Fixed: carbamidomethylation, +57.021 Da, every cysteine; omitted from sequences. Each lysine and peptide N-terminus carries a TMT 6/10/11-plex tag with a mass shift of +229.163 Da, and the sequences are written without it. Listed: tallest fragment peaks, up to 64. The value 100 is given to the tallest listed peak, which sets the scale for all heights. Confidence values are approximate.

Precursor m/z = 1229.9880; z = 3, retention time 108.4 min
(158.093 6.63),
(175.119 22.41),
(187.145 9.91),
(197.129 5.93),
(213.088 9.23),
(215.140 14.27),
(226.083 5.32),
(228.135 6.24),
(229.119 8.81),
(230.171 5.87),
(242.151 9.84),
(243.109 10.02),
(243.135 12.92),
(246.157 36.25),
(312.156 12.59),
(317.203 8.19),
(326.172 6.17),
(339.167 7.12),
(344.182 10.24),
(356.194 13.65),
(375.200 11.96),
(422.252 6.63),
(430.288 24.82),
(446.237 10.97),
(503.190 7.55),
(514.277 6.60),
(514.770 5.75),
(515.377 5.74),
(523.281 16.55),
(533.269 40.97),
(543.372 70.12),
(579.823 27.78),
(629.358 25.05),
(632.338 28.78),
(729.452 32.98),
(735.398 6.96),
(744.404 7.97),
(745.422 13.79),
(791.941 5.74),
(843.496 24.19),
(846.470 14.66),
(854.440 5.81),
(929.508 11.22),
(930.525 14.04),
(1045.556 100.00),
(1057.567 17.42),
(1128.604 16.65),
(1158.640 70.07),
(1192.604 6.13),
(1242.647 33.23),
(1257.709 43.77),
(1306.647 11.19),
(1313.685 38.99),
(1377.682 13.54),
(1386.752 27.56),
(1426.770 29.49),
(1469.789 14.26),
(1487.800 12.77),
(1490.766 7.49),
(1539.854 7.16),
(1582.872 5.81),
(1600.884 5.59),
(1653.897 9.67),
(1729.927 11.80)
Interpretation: SLIWNSDLVETLELQNLLANAQM(ox)TIVSAEAR 0.99
Mods: oxidation on M23
Precursor error: +0.8 ppm
Intensity explained: 87%
Cleavages seen: 25 of 30
Explained peaks:
- y1, 175.12
- y2, 246.16
- y3, 375.20
- y4, 446.24
- y5, 533.27
- y6, 632.34
- y7, 745.42
- y8, 846.47
- y11, 1192.60
- y12, 1306.65
- y13, 1377.68
- y14, 1490.77
- b1, 317.20
- b2, 430.29
- b3, 543.37
- b4, 729.45
- b5, 843.50
- b6, 930.53
- b7, 1045.56
- b8, 1158.64
- b9, 1257.71
- b10, 1386.75
- b11, 1487.80
- b12, 1600.88
- b13, 1729.93
- y1-NH3, 158.09
- y9-CH4SO, 929.51
- y10-CH4SO, 1057.57
- y11-CH4SO, 1128.60
- y12-CH4SO, 1242.65
- y14-CH4SO, 1426.77
- y15-CH4SO, 1539.85
- y16-CH4SO, 1653.90
- y24-NH3++, 1313.69
- b11-H2O, 1469.79
- b12-H2O, 1582.87
- a3, 515.38
- TL-CO internal, 187.15
- TL-H2O internal, 197.13
- TL internal, 215.14
- NL internal, 228.14
- DL internal, 229.12
- LQ internal, 242.15
- QN internal, 243.11
- LE internal, 243.14
- ETL-H2O internal, 326.17
- ETL internal, 344.18
- LQN internal, 356.19
- WNSD internal, 503.19
- whole tag, 230.17

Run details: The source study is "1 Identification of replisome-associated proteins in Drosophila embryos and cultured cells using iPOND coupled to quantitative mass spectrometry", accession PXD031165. Sample source (organism): Drosophila melanogaster. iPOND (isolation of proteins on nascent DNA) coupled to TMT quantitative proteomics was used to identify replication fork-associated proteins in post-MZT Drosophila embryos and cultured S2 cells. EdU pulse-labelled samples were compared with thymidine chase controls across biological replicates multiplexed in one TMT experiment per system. Recorded for this sample: extract: iPOND streptavidin pull-down of EdU-labelled nascent chromatin; multiplexed conditions: EdU pulse and thymidine chase replicates. The enzyme used for digestion was trypsin. The data were collected using HCD fragmentation.